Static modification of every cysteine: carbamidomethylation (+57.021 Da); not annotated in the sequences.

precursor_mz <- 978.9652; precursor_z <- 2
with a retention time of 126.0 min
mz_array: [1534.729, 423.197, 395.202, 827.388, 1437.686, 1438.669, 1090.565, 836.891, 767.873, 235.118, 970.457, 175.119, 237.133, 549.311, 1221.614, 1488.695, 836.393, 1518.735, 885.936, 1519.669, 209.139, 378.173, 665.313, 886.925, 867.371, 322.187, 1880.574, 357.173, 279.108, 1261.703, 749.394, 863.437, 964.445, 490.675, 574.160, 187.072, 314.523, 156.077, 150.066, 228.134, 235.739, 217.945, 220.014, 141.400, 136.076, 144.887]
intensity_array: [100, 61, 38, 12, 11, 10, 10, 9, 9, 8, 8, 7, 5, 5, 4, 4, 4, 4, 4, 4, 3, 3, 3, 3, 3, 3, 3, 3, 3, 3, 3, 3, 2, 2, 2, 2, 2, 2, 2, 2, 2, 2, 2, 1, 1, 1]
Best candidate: GEVHPSEMINNAENLFR
Certainty: 0.99
Modified residues: none
Molecular formula: C83H129N25O28S
Calculated monoisotopic mass: 1955.9160 Da
Source protein: DNA-dependent protein kinase catalytic subunit (PRKDC, P78527)
Location: 182-198
Protein's organism: Homo sapiens
Measured neutral mass: 1955.916 Da
Residues whose order the peaks leave open: G1-E2, S6-E7, I9-N10, A12-E13, N14-L15
Peak identities: 1534.73 is y13, 423.20 is b4, 395.20 is a4, 827.39 is y14-H2O^2, 1437.69 is y12, 1090.57 is y9, 767.87 is y13^2, 235.12 is internal HP, 970.46 is precursor-NH3^2, 175.12 is y1, 237.13 is internal VH, 549.31 is y4, 1221.61 is y10, 836.39 is y14^2, 885.94 is y15^2, 209.14 is internal VH-CO, 867.37 is b8, 322.19 is y2, 749.39 is y6, 863.44 is y7, 187.07 is b2, 228.13 is internal IN

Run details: The sample is from Homo sapiens. Recorded for this sample: strain: K562; treatment: none (nuclear proteome); extract: nuclear extract, FASP digest; method: label-free, SAX fractionation; fraction: SAX pH 4. Peptide fragmentation: HCD.